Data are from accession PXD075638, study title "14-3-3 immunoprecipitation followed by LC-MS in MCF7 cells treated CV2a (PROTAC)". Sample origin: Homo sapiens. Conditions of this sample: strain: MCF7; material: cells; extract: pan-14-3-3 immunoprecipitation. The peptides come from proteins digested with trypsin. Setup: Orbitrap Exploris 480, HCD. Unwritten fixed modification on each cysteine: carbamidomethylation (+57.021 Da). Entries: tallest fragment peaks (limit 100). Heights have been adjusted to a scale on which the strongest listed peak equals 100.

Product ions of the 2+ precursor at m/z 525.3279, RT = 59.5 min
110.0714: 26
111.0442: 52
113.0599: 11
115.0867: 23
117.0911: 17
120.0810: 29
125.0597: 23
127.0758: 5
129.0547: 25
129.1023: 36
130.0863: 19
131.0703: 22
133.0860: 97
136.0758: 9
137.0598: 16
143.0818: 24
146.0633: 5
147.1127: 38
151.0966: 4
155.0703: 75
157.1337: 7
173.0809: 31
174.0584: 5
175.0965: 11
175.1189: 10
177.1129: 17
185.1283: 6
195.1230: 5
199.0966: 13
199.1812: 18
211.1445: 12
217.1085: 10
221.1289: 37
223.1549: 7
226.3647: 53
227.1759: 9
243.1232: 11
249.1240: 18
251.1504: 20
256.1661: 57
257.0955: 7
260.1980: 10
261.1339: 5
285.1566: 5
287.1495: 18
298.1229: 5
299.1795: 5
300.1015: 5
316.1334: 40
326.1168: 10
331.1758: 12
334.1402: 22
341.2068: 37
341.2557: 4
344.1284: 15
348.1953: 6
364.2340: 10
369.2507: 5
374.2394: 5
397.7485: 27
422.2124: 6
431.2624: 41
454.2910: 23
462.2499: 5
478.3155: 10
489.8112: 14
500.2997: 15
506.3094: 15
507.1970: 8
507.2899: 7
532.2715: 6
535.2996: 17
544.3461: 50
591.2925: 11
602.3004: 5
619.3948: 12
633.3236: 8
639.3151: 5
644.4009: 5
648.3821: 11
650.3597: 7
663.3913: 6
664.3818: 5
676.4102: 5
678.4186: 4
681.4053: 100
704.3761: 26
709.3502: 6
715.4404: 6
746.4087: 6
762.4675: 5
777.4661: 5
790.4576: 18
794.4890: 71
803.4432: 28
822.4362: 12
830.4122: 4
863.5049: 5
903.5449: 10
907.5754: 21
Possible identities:
1. AAILHLGNLK | very strong, 99%
Chemical formula: C48H84N14O12
Theoretical neutral mass: 1048.6393 Da
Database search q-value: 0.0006
Source protein: Unconventional myosin-Id (MYO1D, O94832)
Residues: 272-281
Species: Homo sapiens
Stretches of unproven order: none
Peaks accounted for:
ion	m/z
imm(H)	110.0714
a2	115.0867
y1-18	129.1023
y1-17	130.0863
b2	143.0818
y1	147.1127
b3	256.1661
y2	260.1980
internal-LGN	285.1566
y6^2	341.2068
a4	341.2557
internal-ILH	364.2340
b4	369.2507
y3	374.2394
y7^2	397.7485
internal-HLGN	422.2124
y4	431.2624
y8^2	454.2910
a5	478.3155
y9^2	489.8112
b5	506.3094
y5	544.3461
b6	619.3948
y6-17	664.3818
b7	676.4102
y6	681.4053
a8	762.4675
y7-17	777.4661
b8	790.4576
y7	794.4890
b9	903.5449
y8	907.5754